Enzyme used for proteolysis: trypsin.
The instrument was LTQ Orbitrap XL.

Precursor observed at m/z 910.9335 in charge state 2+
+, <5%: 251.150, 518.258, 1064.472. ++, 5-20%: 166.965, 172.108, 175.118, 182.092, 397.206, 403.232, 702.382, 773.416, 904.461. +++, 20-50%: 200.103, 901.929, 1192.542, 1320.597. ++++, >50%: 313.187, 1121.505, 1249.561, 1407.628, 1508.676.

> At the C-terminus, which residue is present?
R = arginine.

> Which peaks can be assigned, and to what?
1249.561 is y12, 1508.676 is y15, 1121.505 is y10, 1407.628 is y14, 313.187 is b3, 200.103 is b2, 1320.597 is y13, 901.929 is parent-H2O 2+, 1192.542 is y11, 403.232 is y3, 397.206 is b4-NH3, 773.416 is y7, 702.382 is y6, 904.461 is y8, 175.118 is y1, 172.108 is a2, 182.092 is b2-H2O, 518.258 is y4, 1064.472 is y9

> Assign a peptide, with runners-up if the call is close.
1. QAITSAGAGC(+57.02)MAALDVER | 0.99

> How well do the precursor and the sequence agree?
Since the calculated m/z is 910.9351, the error works out to -1.8 ppm.

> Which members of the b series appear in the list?
b2 and b3.